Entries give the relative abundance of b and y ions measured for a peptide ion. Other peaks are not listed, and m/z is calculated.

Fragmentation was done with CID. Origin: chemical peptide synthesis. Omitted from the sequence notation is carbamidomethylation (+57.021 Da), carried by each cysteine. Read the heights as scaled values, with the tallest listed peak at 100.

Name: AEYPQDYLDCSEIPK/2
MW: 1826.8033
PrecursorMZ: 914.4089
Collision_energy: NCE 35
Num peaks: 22
357.250 3 y3
364.150 3 b3
573.324 6 y5
684.311 2 y11++
704.289 4 b6
733.355 100 y6
814.369 46 y13++
848.382 19 y7
867.352 7 b7
878.890 11 y14++
961.466 11 y8
980.436 6 b8
1095.463 3 b9
1124.529 11 y9
1239.556 10 y10
1255.494 2 b10
1342.526 3 b11
1367.615 1 y11
1464.667 17 y12
1471.568 5 b12
1584.652 27 b13
1627.731 2 y13

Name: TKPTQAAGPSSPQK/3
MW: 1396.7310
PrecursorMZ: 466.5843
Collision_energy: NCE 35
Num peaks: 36
147.113 4 y1
186.616 4 y3++
214.629 1 b4++
230.150 24 b2
273.648 2 y5++
275.171 2 y2
278.658 7 b5++
314.177 23 b6++
322.174 88 y6++
327.203 14 b3
349.695 70 b7++
350.685 86 y7++
372.224 13 y3
378.206 77 b8++
386.203 32 y8++
421.722 22 y9++
426.732 18 b9++
428.250 26 b4
459.256 26 y4
470.248 3 b10++
485.751 5 y10++
513.764 8 b11++
536.275 5 y11++
546.288 17 y5
556.309 12 b5
562.291 7 b12++
584.801 73 y12++
626.320 13 b13++
627.346 35 b6
643.341 100 y6
648.849 2 y13++
698.383 32 b7
700.362 90 y7
755.405 31 b8
771.400 12 y8
842.437 6 y9

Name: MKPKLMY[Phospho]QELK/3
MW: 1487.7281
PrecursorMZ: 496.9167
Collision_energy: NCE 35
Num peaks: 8
260.143 7 b2
446.188 1 y6++
566.777 1 y8++
615.277 100 b9++
671.819 1 b10++
679.351 7 y10++
760.328 1 y5
1004.452 2 y7

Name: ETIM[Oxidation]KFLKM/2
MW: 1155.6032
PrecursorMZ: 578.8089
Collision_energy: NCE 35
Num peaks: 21
231.098 3 b2
269.657 3 y4++
278.153 23 y2
333.704 5 y5++
344.182 2 b3
383.694 3 b6++
391.237 8 y3
407.222 6 y6++
440.236 5 b7++
463.764 27 y7++
491.217 6 b4
504.283 42 b8++
514.288 29 y8++
538.306 100 y4
619.312 3 b5
666.401 13 y5
766.380 10 b6
813.436 10 y6
879.464 42 b7
926.520 10 y7
1007.559 5 b8